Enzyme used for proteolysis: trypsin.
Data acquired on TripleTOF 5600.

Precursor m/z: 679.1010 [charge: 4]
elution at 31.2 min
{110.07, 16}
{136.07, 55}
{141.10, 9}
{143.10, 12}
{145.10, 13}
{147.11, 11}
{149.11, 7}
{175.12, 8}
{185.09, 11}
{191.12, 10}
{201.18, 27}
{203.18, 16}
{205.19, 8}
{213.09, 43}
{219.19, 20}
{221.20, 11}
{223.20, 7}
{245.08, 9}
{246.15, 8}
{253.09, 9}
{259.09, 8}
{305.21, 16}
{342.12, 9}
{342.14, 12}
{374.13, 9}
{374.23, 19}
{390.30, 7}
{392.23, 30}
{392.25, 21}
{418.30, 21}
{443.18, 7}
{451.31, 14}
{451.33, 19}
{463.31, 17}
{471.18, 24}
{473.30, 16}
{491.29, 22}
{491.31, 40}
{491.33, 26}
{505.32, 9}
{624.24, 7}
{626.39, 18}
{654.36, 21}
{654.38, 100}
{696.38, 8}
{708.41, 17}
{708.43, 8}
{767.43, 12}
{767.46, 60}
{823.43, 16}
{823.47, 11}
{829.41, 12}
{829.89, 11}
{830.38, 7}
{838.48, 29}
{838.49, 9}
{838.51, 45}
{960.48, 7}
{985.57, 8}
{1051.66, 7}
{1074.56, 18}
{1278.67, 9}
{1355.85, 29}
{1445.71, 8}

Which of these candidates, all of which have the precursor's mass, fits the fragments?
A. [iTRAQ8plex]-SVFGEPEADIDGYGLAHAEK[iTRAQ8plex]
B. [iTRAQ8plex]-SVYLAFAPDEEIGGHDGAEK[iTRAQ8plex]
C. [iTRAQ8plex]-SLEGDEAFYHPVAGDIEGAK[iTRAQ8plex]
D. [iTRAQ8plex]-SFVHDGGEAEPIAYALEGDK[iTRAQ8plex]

Answer: B ([iTRAQ8plex]-SVYLAFAPDEEIGGHDGAEK[iTRAQ8plex]). How many b and y ions match? 2 for A, 11 for B, 3 for C and 1 for D.

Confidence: 0.99
Assignments:
110.07 immonium H
136.07 immonium Y
392.25 b1
463.31 a2
471.18 int PDEE
473.30 b2-H2O
491.31 b2
626.39 a3
654.38 b3
708.41 y4
767.46 b4
823.43 y5
829.41 y13²⁺
838.49 b5
985.57 b6
1074.56 y8
1445.71 y11